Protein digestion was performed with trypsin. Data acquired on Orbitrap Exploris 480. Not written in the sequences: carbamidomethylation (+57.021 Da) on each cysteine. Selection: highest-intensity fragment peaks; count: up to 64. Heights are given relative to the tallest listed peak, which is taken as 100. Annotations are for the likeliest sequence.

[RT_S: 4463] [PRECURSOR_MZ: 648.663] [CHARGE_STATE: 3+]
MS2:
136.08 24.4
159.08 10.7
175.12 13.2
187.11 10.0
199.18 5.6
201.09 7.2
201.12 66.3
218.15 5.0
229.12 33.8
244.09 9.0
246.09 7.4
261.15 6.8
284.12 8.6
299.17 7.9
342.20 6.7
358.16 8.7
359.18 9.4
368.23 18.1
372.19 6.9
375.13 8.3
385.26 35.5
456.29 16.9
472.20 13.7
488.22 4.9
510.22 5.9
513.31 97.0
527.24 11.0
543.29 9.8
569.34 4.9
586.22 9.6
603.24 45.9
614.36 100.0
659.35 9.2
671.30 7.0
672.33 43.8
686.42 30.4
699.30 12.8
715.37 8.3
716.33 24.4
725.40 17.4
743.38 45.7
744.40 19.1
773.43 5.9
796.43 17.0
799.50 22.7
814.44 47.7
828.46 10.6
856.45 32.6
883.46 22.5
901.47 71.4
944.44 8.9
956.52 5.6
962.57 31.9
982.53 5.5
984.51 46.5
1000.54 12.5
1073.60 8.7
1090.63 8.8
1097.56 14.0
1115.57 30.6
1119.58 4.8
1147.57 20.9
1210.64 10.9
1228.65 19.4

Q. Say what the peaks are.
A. y1 175.12; y3 385.26; y4 456.29; y5 513.31; y6 614.36; y8 814.44; y9 901.47; y10 1000.54; y11 1115.57; y12 1228.65; b2 229.12; b3 358.16; b4 472.20; b5 603.24; b6 716.33; b8 944.44; y3-NH3 368.23; y6-NH3++ 299.17; y7-H2O 725.40; y8-H2O 796.43; y9-H2O 883.46; y10-H2O 982.53; y11-H2O 1097.56; y12-H2O 1210.64; b5-NH3 586.22; b6-NH3 699.30; a2 201.12; int SA 159.08; int VS 187.11; int AE 201.09; int EN 244.09; int NM 246.09; int IID 342.20; int NMI 359.18; int ENM 375.13; int LENM 488.22

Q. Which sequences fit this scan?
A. DLENMIIDVSAETGAPIR
Confidence: near certain, 99%
Other candidates: none close

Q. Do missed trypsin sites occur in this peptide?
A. No missed sites.

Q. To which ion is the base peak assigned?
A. m/z 614.36 is assigned as y6, that is, the last 6 residues (TGAPIR), charge 1+.

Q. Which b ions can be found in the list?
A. b2, b3, b4, b5, b6 and b8.